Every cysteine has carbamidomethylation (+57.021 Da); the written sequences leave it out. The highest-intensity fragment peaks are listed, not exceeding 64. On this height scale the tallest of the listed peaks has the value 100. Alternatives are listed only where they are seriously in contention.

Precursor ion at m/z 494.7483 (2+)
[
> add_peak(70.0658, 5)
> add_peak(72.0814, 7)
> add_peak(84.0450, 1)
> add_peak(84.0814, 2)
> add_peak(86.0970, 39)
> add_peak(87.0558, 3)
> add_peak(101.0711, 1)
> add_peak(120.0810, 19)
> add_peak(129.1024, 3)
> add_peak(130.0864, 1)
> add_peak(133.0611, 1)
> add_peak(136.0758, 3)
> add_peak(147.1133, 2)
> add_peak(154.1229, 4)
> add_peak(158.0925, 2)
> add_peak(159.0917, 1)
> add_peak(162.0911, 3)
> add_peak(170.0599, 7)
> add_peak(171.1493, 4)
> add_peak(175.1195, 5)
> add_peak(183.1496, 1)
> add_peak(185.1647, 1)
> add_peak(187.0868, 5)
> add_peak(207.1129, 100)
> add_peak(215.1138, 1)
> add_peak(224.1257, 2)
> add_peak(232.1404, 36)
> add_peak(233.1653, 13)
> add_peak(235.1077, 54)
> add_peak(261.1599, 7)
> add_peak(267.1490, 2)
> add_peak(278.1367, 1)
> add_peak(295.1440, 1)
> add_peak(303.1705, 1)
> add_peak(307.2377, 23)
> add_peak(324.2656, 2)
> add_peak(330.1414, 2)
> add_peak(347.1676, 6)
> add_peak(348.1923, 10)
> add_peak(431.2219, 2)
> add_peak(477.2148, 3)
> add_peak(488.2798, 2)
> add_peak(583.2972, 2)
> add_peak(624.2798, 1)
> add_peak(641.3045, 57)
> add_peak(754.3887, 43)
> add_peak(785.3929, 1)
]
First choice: SFLFFDGR (0.98)
Modifications: none
Formula: C48H65N11O12
Theoretical neutral mass: 987.4814 Da
Precursor error: +0.6 ppm
Cleavages seen: 5 of 7
Peak annotations: 86.0970 L/I immonium; 120.0810 F immonium; 158.0925 y1-NH3; 175.1195 y1; 207.1129 a2; 215.1138 y2-NH3; 232.1404 y2; 233.1653 internal FL-CO; 235.1077 b2; 261.1599 internal FL; 267.1490 internal FF-CO; 295.1440 internal FF; 330.1414 y3-NH3; 347.1676 y3; 348.1923 b3; 477.2148 y4-NH3; 624.2798 y5-NH3; 641.3045 y5; 754.3887 y6

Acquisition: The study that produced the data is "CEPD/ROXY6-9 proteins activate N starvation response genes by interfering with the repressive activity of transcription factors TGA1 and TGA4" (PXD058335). Biological source: Arabidopsis thaliana. Conditions of this sample: strain: Col-0; material: root; treatment: biotin 150 µM, 1 h; extract: streptavidin pull-down of biotinylated proteins. The proteins underwent trypsin digestion. Instrument = Q Exactive HF. The peak lists were processed by MaxQuant, which moves fragments of known charge to their 1+ m/z.